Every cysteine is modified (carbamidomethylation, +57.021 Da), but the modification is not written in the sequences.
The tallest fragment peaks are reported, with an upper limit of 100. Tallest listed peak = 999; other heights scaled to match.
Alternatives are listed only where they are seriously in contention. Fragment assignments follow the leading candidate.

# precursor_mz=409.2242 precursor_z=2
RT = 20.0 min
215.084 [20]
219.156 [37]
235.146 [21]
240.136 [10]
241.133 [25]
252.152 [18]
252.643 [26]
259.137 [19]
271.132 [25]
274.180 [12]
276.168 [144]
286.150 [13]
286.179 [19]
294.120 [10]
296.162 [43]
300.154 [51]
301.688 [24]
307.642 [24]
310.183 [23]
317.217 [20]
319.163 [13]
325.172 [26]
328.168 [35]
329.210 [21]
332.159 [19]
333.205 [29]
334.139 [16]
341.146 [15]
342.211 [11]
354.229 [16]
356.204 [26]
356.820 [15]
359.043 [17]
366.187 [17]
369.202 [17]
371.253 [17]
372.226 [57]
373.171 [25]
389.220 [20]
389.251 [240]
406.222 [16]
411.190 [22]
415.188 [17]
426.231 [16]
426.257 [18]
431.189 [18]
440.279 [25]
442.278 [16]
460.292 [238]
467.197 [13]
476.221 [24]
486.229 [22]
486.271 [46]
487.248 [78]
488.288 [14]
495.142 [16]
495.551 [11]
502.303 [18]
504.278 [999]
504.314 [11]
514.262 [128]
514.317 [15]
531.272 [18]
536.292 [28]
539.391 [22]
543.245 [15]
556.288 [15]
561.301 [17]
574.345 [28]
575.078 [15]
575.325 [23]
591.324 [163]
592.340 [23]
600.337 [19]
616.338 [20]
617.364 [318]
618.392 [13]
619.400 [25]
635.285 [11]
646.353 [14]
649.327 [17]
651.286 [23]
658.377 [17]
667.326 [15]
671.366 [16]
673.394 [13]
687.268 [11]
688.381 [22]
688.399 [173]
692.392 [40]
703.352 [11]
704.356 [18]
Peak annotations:
252.64 y(4)++
259.14 y(2)-NH3
276.17 y(2)
286.18 a(3)
296.16 b(3)-H2O
300.15 int(AID)
372.23 y(3)-NH3
389.25 y(3)
411.19 b(4)-H2O
486.27 y(4)-H2O
487.25 y(4)-NH3
504.28 y(4)
600.34 y(5)-NH3
617.36 y(5)
688.40 y(6)
Leading candidate: EAIDLTR, confident, 99%
Elemental formula: C34H60N10O13
Mass error: -0.3 ppm
Backbone bonds with an ion: 5 of 6
Protein match: phosphoserine transaminase (serC, Q57BJ3)
Neutral mass: 816.434 Da
Residues the ladder does not order: T6-R7

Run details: The sample was taken from Brucella abortus. Experimental condition: material: cell lysate; extract: Strep-tag affinity pull-down of MpcA (MagStrep XT beads). Digestion: trypsin. Acquisition instrument: timsTOF Pro.